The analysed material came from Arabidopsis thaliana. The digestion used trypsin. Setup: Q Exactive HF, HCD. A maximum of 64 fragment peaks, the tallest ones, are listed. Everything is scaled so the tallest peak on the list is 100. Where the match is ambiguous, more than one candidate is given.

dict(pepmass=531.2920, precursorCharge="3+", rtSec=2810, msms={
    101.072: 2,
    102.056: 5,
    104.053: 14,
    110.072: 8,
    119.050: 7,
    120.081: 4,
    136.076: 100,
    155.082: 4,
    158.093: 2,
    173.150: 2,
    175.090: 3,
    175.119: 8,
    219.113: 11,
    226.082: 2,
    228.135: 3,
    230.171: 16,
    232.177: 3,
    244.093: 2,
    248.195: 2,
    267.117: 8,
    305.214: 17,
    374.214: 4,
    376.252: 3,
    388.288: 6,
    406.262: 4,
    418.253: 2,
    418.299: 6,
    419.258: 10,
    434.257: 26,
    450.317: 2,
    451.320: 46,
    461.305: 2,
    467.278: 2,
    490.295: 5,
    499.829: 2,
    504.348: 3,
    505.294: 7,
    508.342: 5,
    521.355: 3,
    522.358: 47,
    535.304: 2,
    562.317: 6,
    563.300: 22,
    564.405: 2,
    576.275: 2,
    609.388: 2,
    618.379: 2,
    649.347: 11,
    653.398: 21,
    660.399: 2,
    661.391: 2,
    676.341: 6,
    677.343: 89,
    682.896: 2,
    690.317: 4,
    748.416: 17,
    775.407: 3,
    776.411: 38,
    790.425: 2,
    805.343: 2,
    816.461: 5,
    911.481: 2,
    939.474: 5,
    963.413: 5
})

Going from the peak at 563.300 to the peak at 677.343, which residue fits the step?
Spacing 114.043 -> asparagine (N), residue mass 114.043.

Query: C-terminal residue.
Residue: lysine (K).

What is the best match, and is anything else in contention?
- [+304.2071]-EENVYMAK[+304.2071] [99%]

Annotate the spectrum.
451.320 y_1, 522.358 y_2, 653.398 y_3, 816.461 y_4, 434.257 b_1, 563.300 b_2, 677.343 b_3, 776.411 b_4, 939.474 b_5, 504.348 y_2-18, 406.262 a_1, 535.304 a_2, 649.347 a_3, 748.416 a_4, 911.481 a_5, 226.082 internal-EN-18, 244.093 internal-EN, 102.056 E immonium, 104.053 M immonium, 136.076 Y immonium, 305.214 cleaved tag

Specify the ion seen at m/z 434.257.
It is b_1 at m/z 434.257: the first residue (E), charge 1+.